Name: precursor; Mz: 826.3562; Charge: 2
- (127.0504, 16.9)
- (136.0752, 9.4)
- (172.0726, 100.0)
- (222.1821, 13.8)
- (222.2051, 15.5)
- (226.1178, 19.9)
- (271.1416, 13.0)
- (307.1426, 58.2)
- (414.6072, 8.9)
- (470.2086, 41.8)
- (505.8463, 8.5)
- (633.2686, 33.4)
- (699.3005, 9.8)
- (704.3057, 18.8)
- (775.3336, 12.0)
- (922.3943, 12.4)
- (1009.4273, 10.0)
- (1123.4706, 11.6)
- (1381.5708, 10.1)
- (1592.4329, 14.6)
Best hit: GNVEENSFAAYYC[+57.0215]K
Chance of being right: 99%
Chemical formula: C72H102N18O25S; Calculated mass: 1650.6984 Da; Precursor error: -0.3 ppm; Matched intensity: 75%; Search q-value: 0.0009; Order not fixed by the main ion series: G1-N2, C13-K14
Ion assignments:
immonium Y 136.0752
b2 172.0726
b3 271.1416
y2 307.1426
y3 470.2086
y4 633.2686
y5 704.3057
y6 775.3336
y7 922.3943
y8 1009.4273
y9 1123.4706
y11 1381.5708

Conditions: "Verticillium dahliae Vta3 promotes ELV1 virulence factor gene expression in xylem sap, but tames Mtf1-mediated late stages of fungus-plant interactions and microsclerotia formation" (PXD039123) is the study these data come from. Sample species: Verticillium dahliae JR2. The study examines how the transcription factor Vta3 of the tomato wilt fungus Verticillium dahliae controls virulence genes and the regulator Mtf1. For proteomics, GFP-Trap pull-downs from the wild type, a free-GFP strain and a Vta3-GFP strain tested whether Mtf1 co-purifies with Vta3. Recorded for this sample: strain: JR2; material: mycelium; medium: potato dextrose medium; time: 5 days growth; extract: GFP-Trap pull-down eluate. Digestion of the proteins employed trypsin. Source instrument: Q Exactive HF. Multiply charged fragments may be listed at their singly charged m/z, since the data were charge-deconvoluted.